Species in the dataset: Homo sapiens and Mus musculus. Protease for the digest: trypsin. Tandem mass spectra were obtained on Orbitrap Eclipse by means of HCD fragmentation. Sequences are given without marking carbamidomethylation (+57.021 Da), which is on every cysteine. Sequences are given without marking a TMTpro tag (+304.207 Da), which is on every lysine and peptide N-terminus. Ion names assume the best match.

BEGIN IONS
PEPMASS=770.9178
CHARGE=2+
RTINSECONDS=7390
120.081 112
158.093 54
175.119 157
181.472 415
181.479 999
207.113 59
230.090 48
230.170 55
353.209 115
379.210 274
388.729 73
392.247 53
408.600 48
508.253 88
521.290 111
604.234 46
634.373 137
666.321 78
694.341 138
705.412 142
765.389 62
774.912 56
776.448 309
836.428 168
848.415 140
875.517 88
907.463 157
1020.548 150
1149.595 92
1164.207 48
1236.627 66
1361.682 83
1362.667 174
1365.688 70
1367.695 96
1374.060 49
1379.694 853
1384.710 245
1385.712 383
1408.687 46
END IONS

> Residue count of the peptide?
12 residues long.

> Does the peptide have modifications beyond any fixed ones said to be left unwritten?
No, nothing to report.

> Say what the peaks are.
120.081 = F immonium; 158.093 = y1-NH3; 175.119 = y1; 379.210 = y3; 392.247 = b1; 508.253 = y4; 521.290 = b2; 634.373 = b3; 666.321 = y6; 705.412 = b4; 765.389 = y7; 776.448 = b5; 836.428 = y8; 875.517 = b6; 907.463 = y9; 1020.548 = y10; 1149.595 = y11

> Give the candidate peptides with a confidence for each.
1. SELAAVASEFGR (99%)